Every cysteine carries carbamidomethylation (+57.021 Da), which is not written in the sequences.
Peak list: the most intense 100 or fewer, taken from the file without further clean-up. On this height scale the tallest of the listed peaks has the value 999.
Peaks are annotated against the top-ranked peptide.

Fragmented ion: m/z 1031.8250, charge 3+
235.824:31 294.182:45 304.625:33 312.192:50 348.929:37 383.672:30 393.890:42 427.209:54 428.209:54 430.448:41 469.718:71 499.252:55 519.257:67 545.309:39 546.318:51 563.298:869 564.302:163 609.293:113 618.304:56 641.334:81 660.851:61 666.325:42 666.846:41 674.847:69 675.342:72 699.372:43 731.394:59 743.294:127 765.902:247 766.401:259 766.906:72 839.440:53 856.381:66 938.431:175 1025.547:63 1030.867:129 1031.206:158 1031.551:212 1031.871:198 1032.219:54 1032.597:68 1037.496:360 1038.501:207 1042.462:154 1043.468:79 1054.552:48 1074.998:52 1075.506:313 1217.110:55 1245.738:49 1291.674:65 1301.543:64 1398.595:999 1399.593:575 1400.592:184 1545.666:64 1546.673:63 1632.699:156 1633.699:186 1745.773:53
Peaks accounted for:
y5: 743.29
y6 +I: 856.38
y7 +W: 1042.46
y10 +SGD: 1301.54
y11 +P: 1398.60
y12 +F: 1545.67
y13 +S: 1632.70
y14 +L: 1745.77
b3 +(carb)-VFH: 427.21
b5 +LT: 641.33
b7 +CH: 938.43
b7^2+: 469.72
b8 +V: 1037.50
b8^2+: 519.26
b10^2+ +PT: 618.30
b11^2+ +L: 674.85
b12^2+ +L: 731.39
b10-18^2+: 609.29
b13-18^2+: 765.90
b14-18^2+: 839.44
int(PTL-18): 294.18
int(PTL): 312.19
b13-18^2+ iso1: 766.40
b13-18^2+ iso2: 766.91
b8 iso1: 1038.50
y7 iso1: 1043.47
y11 iso1: 1399.59
y11 iso2: 1400.59
y12 iso1: 1546.67
y13 iso1: 1633.70
Matches:
1. (carb)-VFHLTCHVPTLLSFPSGDWICTFCR (prob. 99%)
Molecular formula: C140H205N37O37S3
From protein: E3 ubiquitin-protein ligase TRIM33 (TRIM33, Q9UPN9)
Neutral mass: 3092.453 Da

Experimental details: Source species: Homo sapiens. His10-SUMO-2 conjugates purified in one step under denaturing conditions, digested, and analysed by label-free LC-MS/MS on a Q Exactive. Sample details: strain: U2OS; treatment: hydroxyurea; time: 24 h; extract: His10-SUMO-2 conjugate purification (denaturing). The proteins underwent trypsin digestion. The fragments were produced by HCD.